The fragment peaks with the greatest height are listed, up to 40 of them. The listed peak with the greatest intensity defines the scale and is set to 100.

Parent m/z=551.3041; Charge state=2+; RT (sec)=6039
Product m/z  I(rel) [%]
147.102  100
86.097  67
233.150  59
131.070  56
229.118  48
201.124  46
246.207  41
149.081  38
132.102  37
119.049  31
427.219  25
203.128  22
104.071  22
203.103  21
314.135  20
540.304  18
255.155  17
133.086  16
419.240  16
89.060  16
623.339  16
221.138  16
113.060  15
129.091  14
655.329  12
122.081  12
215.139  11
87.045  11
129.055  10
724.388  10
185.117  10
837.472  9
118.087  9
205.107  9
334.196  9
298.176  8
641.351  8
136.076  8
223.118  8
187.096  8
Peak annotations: 132.10 is y1 +L | 233.15 is y2 +T | 334.20 is y3 +T | 229.12 is b2 +VE | 427.22 is b4 +PT | 655.33 is b6 +DL | 215.14 is y2-H2O | 201.12 is a2 | 298.18 is a3 | 314.14 is int(PTD) | 540.30 is int(PTDLL) | 641.35 is int(PTDLLT) | 86.10 is imm. L/I
Top candidate: VEPTDLLTTL
Match probability: 98%
Modifications: none
Precursor error: -2.6 ppm
Explained intensity: 40%
Bond coverage: 6 of 9
Source protein: Patatin-like phospholipase domain-containing protein 2 (PNPLA2, Q96AD5)
Position in protein: 313-322
Protein's organism: Homo sapiens

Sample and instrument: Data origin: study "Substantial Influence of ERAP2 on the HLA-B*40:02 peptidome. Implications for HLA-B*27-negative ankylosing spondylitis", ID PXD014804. Taxon: Homo sapiens. There was no protease digestion in this experiment. Which instrument and fragmentation? Q Exactive and HCD.